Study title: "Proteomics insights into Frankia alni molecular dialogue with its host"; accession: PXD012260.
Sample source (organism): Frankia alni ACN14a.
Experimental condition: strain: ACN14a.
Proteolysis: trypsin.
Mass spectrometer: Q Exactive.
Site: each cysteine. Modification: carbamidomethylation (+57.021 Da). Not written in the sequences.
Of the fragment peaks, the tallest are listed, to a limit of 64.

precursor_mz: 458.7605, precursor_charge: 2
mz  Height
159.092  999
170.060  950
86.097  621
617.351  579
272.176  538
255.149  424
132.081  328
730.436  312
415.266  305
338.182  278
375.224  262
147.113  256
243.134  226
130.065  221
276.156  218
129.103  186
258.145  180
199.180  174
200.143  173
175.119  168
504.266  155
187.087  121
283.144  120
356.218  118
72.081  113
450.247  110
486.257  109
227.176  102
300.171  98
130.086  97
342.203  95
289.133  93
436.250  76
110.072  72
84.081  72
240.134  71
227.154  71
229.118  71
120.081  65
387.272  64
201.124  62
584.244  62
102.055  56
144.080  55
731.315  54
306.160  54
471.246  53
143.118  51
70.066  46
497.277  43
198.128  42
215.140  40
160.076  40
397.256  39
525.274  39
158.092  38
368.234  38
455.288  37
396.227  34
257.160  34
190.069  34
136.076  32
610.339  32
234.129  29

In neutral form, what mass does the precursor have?
915.506 Da, the result of (m/z minus 1.00728) times 2.

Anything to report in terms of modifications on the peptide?
Nope.

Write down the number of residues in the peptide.
7 residues.

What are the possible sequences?
WLLEVEK
Certainty: high

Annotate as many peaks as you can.
159.092 Imm-W
86.097 Imm-L/I
617.351 y5
272.176 a2
730.436 y6
375.224 y3
147.113 y1
243.134 internal LE
276.156 y2
129.103 y1-H2O
258.145 y2-H2O
199.180 internal LL-CO
504.266 y4
356.218 internal LLE
72.081 Imm-V
450.247 precursor-NH3 2+
486.257 y4-H2O
227.176 internal LL
300.171 b2
130.086 y1-NH3
342.203 internal LEV
84.081 Imm-K-NH3
229.118 internal EV
201.124 internal EV-CO
102.055 Imm-E
471.246 internal LEVE
215.140 internal LE-CO
455.288 internal LLEV

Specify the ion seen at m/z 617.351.
The peak at m/z 617.351 comes from y5, that is, the last 5 residues (LEVEK), charge 1+.

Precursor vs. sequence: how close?
theoretical_mz=458.7606; error=-0.1 ppm.

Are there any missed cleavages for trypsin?
No.

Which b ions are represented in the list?
b2.